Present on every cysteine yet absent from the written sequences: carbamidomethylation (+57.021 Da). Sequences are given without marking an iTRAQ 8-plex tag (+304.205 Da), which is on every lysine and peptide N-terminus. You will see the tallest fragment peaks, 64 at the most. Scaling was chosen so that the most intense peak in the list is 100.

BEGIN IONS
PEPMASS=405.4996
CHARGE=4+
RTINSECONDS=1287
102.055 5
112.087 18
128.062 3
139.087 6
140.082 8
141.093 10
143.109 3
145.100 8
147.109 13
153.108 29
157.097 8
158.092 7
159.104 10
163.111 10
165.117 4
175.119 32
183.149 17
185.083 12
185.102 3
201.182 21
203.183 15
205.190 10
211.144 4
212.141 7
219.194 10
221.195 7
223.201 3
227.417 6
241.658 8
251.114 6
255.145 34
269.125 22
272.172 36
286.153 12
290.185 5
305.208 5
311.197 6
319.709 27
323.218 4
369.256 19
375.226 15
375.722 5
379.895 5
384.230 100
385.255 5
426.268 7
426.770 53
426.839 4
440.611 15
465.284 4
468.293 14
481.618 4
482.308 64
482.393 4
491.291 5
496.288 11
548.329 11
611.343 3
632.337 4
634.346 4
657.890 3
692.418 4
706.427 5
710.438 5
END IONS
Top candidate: KDERPIPR (confidence 99%)
Formula: C57[13C]14H123N21[15N]2O19; Monoisotopic mass: 1617.9776 Da; Mass error: -5.1 ppm; Intensity explained: 59%; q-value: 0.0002
Ions assigned:
ion	m/z
y6(2+)	384.230
y4	482.308
b2(2+)	426.770
y2	272.172
y2-NH3	255.145
y1	175.119
y5(2+)	319.709
b1(2+)	369.256
immonium R-NH3	112.087
PI-CO internal	183.149
y6-H2O(2+)	375.226
ER internal	286.153
ERPI internal	496.288
y4(2+)	241.658
y1-NH3	158.092
y5-NH3(2+)	311.197
y3	385.255
b4(3+)	379.895
immonium E	102.055
b3(2+)	491.291
PI internal	211.144
y4-NH3	465.284

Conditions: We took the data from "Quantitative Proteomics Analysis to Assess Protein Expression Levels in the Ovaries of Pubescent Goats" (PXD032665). The biological material was derived from Capra hircus. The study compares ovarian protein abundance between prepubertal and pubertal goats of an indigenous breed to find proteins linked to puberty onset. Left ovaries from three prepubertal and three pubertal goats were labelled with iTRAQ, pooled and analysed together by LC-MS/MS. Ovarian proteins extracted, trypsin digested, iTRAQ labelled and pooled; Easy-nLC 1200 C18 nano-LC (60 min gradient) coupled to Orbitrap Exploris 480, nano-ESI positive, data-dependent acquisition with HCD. Recorded for this sample: strain: Anhui white goat; material: ovary; itraq mix: prepubertal and pubertal ovaries. The peptides result from digestion with trypsin.